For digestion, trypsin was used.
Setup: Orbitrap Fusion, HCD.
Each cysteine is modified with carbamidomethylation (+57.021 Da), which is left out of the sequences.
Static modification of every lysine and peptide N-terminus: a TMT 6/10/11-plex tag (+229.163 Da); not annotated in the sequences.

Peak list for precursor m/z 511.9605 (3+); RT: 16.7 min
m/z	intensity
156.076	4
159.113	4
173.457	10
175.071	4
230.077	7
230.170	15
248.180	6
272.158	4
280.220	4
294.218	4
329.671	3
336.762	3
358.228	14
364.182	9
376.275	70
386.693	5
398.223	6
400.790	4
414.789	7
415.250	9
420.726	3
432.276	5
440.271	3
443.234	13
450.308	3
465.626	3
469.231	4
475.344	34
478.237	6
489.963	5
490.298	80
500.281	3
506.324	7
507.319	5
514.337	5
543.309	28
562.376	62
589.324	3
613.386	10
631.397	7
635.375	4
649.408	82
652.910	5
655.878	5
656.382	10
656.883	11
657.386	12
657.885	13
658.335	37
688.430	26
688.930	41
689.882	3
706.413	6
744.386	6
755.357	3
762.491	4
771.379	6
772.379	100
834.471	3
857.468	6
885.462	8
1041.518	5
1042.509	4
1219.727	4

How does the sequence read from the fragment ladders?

The precursor, m/z 511.9605 with charge state 3+, has neutral mass 1532.860 Da.

Starting from water plus a proton (19.018), the y series reads from the C-terminus:
y1 376.275: +357.257 = K(+229.16)
y2 475.344: +99.069 = V
y3 562.376: +87.032 = S
y4 649.408: +87.032 = S
y5 762.491: +113.083 = L/I
From: last y ion; to: whole peptide (MH+); difference: 771.38 = residues left unassigned

b ions in order from the N-terminus, measured from a proton (1.007):
b1 358.228: +357.221 = Q with the terminal +229.16
b2 415.250: +57.022 = G
b3 543.309: +128.059 = Q
b4 658.335: +115.026 = D
b5 772.379: +114.044 = N
b6 885.462: +113.083 = L/I

The match is QGQDNLSSVK (calculated mass 1532.856 Da). The steps do not tell L from I, so the letters chosen there are not shown by the ladders.

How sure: confident
Labelled peaks:
b5	772.379
y4	649.408
y1	376.275
y3	562.376
b4	658.335
y2	475.344
b3	543.309
tag ion	230.170
b1	358.228
b2	415.250
b6	885.462
internal-DN	230.077
y4-H2O	631.397
b2-NH3	398.223
a5	744.386
a6	857.468
b8-H2O	1041.518
b8-NH3	1042.509
y5	762.491
internal-SS	175.071
b5-NH3	755.357